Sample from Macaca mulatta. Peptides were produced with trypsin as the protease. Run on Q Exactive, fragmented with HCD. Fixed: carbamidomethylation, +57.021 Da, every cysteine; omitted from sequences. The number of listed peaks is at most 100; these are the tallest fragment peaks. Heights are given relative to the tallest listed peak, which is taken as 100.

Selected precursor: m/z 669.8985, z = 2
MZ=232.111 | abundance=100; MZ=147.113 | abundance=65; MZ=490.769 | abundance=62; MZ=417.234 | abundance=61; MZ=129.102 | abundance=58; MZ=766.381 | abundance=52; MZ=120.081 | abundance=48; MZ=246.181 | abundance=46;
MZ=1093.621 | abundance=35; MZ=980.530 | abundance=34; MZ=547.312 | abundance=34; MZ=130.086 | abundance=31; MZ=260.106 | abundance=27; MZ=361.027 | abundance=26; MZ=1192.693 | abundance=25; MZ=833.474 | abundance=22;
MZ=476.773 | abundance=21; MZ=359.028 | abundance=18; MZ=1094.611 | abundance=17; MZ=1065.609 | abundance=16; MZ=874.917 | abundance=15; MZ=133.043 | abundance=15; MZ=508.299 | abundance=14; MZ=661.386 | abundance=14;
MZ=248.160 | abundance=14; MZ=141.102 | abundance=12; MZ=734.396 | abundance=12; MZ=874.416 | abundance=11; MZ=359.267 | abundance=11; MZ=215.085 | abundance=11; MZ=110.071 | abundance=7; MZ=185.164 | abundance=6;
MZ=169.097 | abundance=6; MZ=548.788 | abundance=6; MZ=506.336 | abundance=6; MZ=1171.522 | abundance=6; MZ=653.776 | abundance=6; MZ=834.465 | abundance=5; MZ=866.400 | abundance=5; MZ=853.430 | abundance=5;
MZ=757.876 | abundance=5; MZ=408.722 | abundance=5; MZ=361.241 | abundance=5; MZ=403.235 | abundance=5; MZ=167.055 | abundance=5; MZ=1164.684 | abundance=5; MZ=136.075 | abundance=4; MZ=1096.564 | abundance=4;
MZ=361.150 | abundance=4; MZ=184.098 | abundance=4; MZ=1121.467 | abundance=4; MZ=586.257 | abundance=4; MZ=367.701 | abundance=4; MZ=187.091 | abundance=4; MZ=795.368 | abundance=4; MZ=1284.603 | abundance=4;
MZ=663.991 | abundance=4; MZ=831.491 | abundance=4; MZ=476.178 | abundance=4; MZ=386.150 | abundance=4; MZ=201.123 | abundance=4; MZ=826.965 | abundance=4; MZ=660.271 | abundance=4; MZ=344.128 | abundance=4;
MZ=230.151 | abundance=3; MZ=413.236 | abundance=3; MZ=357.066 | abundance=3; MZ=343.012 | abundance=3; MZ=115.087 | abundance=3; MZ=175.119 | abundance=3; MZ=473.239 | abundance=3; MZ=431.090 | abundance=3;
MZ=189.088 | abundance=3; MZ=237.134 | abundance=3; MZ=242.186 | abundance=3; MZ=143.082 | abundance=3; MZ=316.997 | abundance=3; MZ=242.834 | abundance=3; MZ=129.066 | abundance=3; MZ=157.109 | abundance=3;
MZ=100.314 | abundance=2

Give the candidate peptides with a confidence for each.
RTHLPEVFLVK - high

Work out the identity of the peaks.
147.113 (y1+), 246.181 (y2+), 359.267 (y3+), 506.336 (y4+), 831.491 (y7+), 508.299 (b4+), 734.396 (b6+), 367.701 (b6++), 833.474 (b7+), 417.234 (b7++), 980.530 (b8+), 490.769 (b8++), 1093.621 (b9+), 547.312 (b9++), 1192.693 (b10+), 129.102 (y1-H2O+), 130.086 (y1-NH3+), 1164.684 (y10-H2O+), 408.722 (b7-NH3++), 661.386 (precursor-NH3++), 473.239 (internal PEVF), 110.071 (imm H), 120.081 (imm F)

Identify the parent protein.
Vitamin D-binding protein (GC, F6WR51), residues 369 to 379.